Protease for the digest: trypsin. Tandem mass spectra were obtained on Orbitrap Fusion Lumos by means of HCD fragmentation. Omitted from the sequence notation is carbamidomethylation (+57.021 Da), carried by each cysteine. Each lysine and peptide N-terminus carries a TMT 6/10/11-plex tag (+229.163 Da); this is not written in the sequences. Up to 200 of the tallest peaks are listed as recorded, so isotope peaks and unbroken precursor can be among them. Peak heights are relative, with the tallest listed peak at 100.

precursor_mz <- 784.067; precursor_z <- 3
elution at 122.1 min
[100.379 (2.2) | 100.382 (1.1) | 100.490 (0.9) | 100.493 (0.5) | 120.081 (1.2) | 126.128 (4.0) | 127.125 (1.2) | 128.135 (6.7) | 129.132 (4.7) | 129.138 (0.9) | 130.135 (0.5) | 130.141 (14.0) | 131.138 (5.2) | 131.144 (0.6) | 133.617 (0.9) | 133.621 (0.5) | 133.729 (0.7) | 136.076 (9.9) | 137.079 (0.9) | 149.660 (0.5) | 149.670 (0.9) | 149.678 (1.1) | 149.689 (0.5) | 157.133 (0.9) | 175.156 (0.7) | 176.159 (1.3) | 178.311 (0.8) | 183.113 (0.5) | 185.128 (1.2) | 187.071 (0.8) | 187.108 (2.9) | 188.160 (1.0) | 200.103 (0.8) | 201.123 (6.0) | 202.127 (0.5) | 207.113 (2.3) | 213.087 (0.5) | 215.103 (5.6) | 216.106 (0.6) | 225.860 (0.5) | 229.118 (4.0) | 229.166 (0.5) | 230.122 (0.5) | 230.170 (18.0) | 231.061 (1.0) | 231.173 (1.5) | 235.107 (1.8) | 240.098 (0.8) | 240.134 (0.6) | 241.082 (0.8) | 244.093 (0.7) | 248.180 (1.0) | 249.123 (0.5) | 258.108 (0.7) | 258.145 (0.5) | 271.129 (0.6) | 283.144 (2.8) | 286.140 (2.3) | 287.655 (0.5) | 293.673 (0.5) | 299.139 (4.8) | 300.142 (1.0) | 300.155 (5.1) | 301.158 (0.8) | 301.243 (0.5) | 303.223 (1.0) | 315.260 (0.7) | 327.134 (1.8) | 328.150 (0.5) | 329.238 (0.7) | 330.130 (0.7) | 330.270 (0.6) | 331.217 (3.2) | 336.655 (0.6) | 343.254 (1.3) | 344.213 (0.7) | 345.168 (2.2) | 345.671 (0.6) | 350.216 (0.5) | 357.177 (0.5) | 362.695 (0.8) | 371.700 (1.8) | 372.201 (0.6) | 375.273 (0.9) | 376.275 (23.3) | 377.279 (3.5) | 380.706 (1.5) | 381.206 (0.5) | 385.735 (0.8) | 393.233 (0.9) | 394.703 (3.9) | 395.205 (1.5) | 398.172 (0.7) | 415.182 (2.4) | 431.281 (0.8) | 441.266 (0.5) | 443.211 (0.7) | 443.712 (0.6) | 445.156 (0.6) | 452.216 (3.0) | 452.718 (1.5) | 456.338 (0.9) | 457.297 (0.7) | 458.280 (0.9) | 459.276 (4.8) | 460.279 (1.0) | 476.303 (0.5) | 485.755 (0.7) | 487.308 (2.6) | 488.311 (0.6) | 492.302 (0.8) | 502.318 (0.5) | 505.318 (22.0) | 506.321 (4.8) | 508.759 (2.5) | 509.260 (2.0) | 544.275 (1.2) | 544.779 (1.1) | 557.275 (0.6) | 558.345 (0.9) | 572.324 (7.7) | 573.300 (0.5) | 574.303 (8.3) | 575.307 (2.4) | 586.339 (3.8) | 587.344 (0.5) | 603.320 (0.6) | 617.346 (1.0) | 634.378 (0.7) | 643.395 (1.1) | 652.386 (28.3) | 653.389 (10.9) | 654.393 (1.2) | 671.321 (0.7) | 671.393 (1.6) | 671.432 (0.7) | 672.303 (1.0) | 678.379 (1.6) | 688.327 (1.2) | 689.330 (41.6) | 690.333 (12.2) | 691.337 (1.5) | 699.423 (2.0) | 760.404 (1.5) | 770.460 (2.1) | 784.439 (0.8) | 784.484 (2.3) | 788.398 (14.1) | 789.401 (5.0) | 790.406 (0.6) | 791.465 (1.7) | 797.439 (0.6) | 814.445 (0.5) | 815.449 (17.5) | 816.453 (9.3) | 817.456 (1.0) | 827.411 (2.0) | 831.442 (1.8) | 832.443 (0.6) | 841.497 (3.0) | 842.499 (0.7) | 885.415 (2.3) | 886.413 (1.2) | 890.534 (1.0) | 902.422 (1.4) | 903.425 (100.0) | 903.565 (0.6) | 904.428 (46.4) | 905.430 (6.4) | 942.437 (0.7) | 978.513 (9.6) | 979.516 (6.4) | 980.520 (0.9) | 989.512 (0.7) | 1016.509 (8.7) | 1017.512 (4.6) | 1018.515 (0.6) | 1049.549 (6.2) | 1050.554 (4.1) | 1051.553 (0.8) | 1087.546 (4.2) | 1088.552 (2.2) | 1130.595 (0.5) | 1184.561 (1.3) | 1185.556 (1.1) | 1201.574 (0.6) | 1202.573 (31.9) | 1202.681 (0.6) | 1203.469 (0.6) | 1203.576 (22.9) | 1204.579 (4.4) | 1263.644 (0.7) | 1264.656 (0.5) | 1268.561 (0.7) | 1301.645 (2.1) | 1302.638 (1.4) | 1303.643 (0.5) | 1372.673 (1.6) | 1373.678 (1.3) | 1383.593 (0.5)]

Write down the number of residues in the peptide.
A total of 16 residues.

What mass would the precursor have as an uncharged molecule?
Subtract 1.00728 from the m/z and multiply the result by 3: 2349.179 Da.

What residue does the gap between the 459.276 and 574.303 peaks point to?
The residue matching the gap of 115.027 is aspartate (D), residue mass 115.027.

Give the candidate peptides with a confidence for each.
* TQDDVDIADVAYYFEK (secure)

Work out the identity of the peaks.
{"120.081": "immonium F", "126.128": "tag reporter", "127.125": "tag reporter", "128.135": "tag reporter", "129.132": "tag reporter", "129.138": "tag reporter", "130.135": "tag reporter", "130.141": "tag reporter", "131.138": "tag reporter", "131.144": "tag reporter", "136.076": "immonium Y", "137.079": "immonium Y 13C", "157.133": "internal-IA-CO", "185.128": "internal-IA", "187.071": "internal-AD", "187.108": "internal-DV-CO", "201.123": "internal-DI-CO", "202.127": "internal-DI-CO 13C", "207.113": "internal-AY-CO", "215.103": "internal-DV", "216.106": "internal-DV 13C", "229.118": "internal-DI", "230.122": "internal-DI 13C", "230.170": "tag ion", "231.061": "internal-DD", "231.173": "tag ion 13C", "235.107": "internal-AY", "244.093": "internal-QD", "286.140": "internal-ADV", "299.139": "internal-YY-CO", "300.142": "internal-YY-CO 13C", "300.155": "internal-DIA", "301.158": "internal-DIA 13C", "303.223": "a1", "327.134": "internal-YY", "330.130": "internal-DDV", "331.217": "b1", "357.177": "internal-ADVA", "376.275": "y1", "377.279": "y1 13C", "398.172": "internal-AYY", "415.182": "internal-DIAD", "431.281": "a2", "441.266": "b2-H2O", "443.211": "internal-DVDI", "445.156": "internal-DDVD", "459.276": "b2", "460.279": "b2 13C", "487.308": "y2-H2O", "488.311": "y2-H2O 13C", "505.318": "y2", "506.321": "y2 13C", "557.275": "b3-NH3", "574.303": "b3", "575.307": "b3 13C", "634.378": "y3-H2O", "652.386": "y3", "653.389": "y3 13C", "654.393": "y3 13C2", "671.321": "b4-H2O", "672.303": "b4-NH3", "689.330": "b4", "690.333": "b4 13C", "691.337": "b4 13C2", "760.404": "a5", "788.398": "b5", "789.401": "b5 13C", "790.406": "b5 13C2", "797.439": "y4-H2O", "815.449": "y4", "816.453": "y4 13C", "817.456": "y4 13C2", "885.415": "b6-H2O", "886.413": "b6-H2O 13C", "903.425": "b6", "904.428": "b6 13C", "905.430": "b6 13C2", "978.513": "y5", "979.516": "y5 13C", "980.520": "y5 13C2", "1016.509": "b7", "1017.512": "b7 13C", "1018.515": "b7 13C2", "1049.549": "y6", "1050.554": "y6 13C", "1051.553": "y6 13C2", "1087.546": "b8", "1088.552": "b8 13C", "1184.561": "b9-H2O", "1185.556": "b9-H2O 13C", "1202.573": "b9", "1203.576": "b9 13C", "1204.579": "b9 13C2", "1263.644": "y8", "1264.656": "y8 13C", "1301.645": "b10", "1302.638": "b10 13C", "1303.643": "b10 13C2", "1372.673": "b11", "1373.678": "b11 13C"}

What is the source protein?
Epithelial cell adhesion molecule (Epcam, Q99JW5), residues 203 to 218; number of other genes with the same peptide: 1.

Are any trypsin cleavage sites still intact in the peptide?
The peptide contains none.

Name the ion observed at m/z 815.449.
m/z 815.449, ion y4, the last 4 residues (YFEK), charge 1+.

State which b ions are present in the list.
b1, b2, b3, b4, b5, b6, b7, b8, b9, b10 and b11.